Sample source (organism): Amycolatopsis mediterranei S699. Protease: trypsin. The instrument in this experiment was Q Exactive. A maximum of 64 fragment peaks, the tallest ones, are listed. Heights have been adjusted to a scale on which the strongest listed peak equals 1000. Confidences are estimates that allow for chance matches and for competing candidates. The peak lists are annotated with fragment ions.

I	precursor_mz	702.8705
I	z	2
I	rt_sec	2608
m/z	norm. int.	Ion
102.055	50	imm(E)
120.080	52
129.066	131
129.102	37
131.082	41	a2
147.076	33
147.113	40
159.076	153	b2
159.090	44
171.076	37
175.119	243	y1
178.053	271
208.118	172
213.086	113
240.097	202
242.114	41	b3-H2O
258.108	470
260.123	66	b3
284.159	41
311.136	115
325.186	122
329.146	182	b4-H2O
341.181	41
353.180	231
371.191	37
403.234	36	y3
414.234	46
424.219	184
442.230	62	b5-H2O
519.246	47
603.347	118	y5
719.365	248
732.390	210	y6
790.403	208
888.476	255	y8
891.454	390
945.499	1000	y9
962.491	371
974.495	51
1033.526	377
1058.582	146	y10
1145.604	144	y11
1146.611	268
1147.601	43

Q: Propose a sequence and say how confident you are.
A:
* SATSLGGVESLVER | very strong, 99%

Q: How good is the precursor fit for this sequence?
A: By calculation the m/z is 702.8701, which means an error of +0.6 ppm.

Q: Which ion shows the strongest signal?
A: The ion y9 gives the peak at m/z 945.499; it corresponds to the last 9 residues (GGVESLVER), charge 1+.

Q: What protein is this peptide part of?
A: Cystathionine gamma-synthase (RAM_00310, A0A9R0NQ51), residues 296 to 309.

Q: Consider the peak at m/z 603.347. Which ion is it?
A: m/z 603.347 corresponds to y5, i.e. the last 5 residues (SLVER), charge 1+.